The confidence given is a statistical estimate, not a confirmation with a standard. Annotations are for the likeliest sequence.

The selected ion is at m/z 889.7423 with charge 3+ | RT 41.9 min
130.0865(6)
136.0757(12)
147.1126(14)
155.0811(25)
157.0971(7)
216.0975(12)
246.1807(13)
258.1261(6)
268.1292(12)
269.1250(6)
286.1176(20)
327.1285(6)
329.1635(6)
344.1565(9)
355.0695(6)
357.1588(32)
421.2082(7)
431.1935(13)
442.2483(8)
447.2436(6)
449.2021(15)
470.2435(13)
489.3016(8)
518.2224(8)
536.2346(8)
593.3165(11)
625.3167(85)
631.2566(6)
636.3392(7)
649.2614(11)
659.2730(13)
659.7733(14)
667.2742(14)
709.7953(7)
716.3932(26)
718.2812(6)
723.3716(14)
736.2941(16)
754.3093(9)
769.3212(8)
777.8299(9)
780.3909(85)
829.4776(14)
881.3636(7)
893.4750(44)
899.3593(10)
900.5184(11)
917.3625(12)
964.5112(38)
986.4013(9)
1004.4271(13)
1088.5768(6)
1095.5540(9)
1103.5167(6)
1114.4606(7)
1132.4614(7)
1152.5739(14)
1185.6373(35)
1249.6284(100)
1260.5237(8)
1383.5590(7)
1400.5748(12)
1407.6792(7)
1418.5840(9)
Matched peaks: 147.11 [y1 +K]; 246.18 [y2 +V]; 489.30 [y5 +GSV]; 636.34 [y6 +M[Oxidation]]; 723.37 [y7 +S]; 780.39 [y8 +G]; 893.48 [y9 +L]; 447.24 [y9^2]; 964.51 [y10 +A]; 1095.55 [y11 +M]; 1152.57 [y12 +G]; 1249.63 [y13 +P]; 625.32 [y13^2]; 449.20 [b4]; 536.23 [b5 +S]; 667.27 [b6 +M]; 754.31 [b7 +S]; 917.36 [b8 +Y]; 1132.46 [b10 +SQ]; 1260.52 [b11 +Q]; 1418.58 [b13 +GT]; 130.09 [y1-17]; 716.39 [y8-64]; 829.48 [y9-64]; 900.52 [y10-64]; 1088.58 [y12-64]; 593.32 [y13-64^2]; 268.13 [b3-18]; 431.19 [b4-18]; 518.22 [b5-18]; 649.26 [b6-18]; 736.29 [b7-18]; 899.36 [b8-18]; 1400.57 [b13-18]; 157.10 [a2]; 421.21 [a4]; 155.08 [internal PG]; 216.10 [internal SQ]; 344.16 [internal SQQ]; 357.16 [internal PGMA]; 470.24 [internal PGMAL]; 136.08 [Imm-Y]
Potential peptides:
1. SPTYSMSYSQQGTPGMALGSM[Oxidation]GSVVK, confident
Molecular formula: C112H179N29O40S3
Calculated monoisotopic mass: 2666.2026 Da
Matched intensity: 79%
Cleavages seen: 18 of 25
Species: Homo sapiens

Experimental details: Sample organism: Homo sapiens. Fragmentation was done with HCD.